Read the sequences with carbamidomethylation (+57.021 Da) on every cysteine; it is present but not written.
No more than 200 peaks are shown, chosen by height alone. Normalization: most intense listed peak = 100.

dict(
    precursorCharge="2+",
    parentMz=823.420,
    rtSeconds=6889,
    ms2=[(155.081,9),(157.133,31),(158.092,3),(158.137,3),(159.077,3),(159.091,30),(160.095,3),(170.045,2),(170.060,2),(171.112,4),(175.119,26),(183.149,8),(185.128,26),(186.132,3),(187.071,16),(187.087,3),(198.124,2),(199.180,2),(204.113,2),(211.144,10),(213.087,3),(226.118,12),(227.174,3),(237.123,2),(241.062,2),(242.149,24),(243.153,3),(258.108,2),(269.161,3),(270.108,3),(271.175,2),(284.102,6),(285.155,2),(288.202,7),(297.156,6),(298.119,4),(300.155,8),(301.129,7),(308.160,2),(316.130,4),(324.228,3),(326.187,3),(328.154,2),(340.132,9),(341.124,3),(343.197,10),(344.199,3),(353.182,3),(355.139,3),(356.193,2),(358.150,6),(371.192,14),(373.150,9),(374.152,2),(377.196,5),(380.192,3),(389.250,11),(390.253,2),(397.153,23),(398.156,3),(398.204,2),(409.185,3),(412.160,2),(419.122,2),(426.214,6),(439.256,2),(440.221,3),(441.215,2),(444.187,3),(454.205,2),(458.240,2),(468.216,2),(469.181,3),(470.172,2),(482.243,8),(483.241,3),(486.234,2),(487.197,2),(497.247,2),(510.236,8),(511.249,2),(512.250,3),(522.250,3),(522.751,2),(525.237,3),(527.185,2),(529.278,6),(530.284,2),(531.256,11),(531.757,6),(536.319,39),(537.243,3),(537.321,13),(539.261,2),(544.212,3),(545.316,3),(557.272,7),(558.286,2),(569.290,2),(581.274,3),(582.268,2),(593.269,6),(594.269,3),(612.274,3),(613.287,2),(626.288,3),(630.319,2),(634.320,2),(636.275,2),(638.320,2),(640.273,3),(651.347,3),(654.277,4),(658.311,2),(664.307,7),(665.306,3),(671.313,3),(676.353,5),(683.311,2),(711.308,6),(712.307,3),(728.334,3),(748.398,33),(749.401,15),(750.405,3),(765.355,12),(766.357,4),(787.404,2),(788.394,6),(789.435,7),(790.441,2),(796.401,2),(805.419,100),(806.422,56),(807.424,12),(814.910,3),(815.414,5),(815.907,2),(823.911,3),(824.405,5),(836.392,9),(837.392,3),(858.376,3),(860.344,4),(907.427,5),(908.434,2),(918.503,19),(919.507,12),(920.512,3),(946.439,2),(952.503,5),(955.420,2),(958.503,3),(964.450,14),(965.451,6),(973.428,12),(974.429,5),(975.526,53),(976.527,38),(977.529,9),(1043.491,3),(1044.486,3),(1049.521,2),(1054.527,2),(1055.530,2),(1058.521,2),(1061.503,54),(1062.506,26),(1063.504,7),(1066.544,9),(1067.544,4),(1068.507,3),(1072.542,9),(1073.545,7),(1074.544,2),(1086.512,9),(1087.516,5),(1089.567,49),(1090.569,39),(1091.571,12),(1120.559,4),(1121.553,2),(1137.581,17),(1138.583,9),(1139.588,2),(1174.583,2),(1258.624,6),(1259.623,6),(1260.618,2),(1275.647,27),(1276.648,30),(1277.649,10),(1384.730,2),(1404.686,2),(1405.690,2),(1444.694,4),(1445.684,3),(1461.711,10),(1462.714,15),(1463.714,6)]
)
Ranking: {"ALGEWNGLGPDFTIR": "99%"}
Modifications: none; Formula: C75H112N20O22; Matched intensity: 63%; Bonds covered: 13 of 14; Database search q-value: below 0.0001; Organism: Ruegeria pomeroyi; Neutral mass: 1644.825 Da; Residues whose order the peaks leave open: A1-L2
Assigned peaks:
  155.081 int GP
  157.133 a2
  158.092 y1-NH3
  158.137 a2 M+1
  159.077 int GE-CO
  159.091 immonium W
  160.095 immonium W M+1
  171.112 int LG
  175.119 y1
  185.128 b2
  186.132 b2 M+1
  187.071 int GE
  213.087 int PD
  242.149 b3
  243.153 b3 M+1
  270.108 int GPD
  271.175 y2-NH3
  285.155 int NGL
  288.202 y2
  298.119 int EW-H2O
  300.155 int LGE
  301.129 int WN
  316.130 int EW
  343.197 a4
  344.199 a4 M+1
  353.182 b4-H2O
  355.139 int GEW-H2O
  358.150 int WNG
  371.192 b4
  373.150 int GEW
  374.152 int GEW M+1
  389.250 y3
  390.253 y3 M+1
  486.234 int LGEW
  536.319 y4
  537.321 y4 M+1
  539.261 b5-H2O
  557.272 b5
  634.320 y5-NH3
  651.347 y5
  671.313 b6
  711.308 b7-NH3
  712.307 b7-NH3 M+1
  728.334 b7
  748.398 y6
  749.401 y6 M+1
  750.405 y6 M+2
  787.404 y7-H2O
  788.394 y7-NH3
  805.419 y7
  806.422 y7 M+1
  807.424 y7 M+2
  814.910 precursor-NH3++
  815.414 precursor-NH3++ M+1
  918.503 y8
  919.507 y8 M+1
  920.512 y8 M+2
  958.503 y9-NH3
  975.526 y9
  976.527 y9 M+1
  977.529 y9 M+2
  1072.542 y10-NH3
  1073.545 y10-NH3 M+1
  1074.544 y10-NH3 M+2
  1089.567 y10
  1090.569 y10 M+1
  1091.571 y10 M+2
  1258.624 y11-NH3
  1259.623 y11-NH3 M+1
  1260.618 y11-NH3 M+2
  1275.647 y11
  1276.648 y11 M+1
  1277.649 y11 M+2
  1404.686 y12
  1405.690 y12 M+1
  1444.694 y13-NH3
  1461.711 y13
  1462.714 y13 M+1
  1463.714 y13 M+2
Apparently also in the isolation window: LLAACEEEGLPLLPGAATASEAMR/3 at m/z 824.08, with b2 227.174, y3 377.196, b5 529.278, y5 593.269, y6 664.307, y7 765.355, y8 836.392, y9 907.427, y10 964.450, b9 973.428, y11 1061.503, b10 1086.512, y12 1174.583, y14 1384.730

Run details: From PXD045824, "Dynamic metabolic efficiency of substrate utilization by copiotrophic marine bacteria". The study covers Alteromonas macleodii and Ruegeria pomeroyi DSS-3. Recorded for this sample: strain: DSS-3; material: cells; medium: glucose + acetate. Cleaved with trypsin. Source instrument: Orbitrap Fusion.